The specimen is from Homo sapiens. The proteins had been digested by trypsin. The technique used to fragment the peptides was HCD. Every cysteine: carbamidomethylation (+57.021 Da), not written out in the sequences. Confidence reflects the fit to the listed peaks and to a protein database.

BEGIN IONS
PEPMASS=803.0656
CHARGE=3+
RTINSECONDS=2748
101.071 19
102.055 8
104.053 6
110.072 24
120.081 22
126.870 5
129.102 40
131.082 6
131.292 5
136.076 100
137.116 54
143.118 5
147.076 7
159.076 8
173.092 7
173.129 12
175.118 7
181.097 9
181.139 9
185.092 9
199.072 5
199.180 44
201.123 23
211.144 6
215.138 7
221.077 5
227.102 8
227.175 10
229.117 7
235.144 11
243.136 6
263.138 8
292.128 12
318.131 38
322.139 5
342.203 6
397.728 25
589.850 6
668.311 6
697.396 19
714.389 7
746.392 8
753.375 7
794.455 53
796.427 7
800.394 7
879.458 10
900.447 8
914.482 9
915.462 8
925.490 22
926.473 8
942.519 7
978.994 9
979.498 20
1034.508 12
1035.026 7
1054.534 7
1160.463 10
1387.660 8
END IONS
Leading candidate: SAYQEAMDISKKEMPPTNPIR at M+1 0.90
Elemental formula: C103H168N28O34S2; Bond coverage: 9 of 20; Protein: 14-3-3 protein sigma (SFN, P31947); Position in protein: 149-169; Measured neutral mass: 2406.175 Da (M+1 peak)
Peak identities: 101.07 (Q immonium), 102.06 (E immonium), 104.05 (M immonium), 131.08 (a2), 136.08 (Y immonium), 159.08 (b2), 175.12 (y1), 322.14 (b3), 397.73 (y7^2), 668.31 (b12-NH3^2), 697.40 (y6), 794.46 (y7), 914.48 (y16^2), 925.49 (y8), 978.99 (y17^2), 979.50 (y17^2 iso1), 1034.51 (y18-NH3^2), 1054.53 (y9)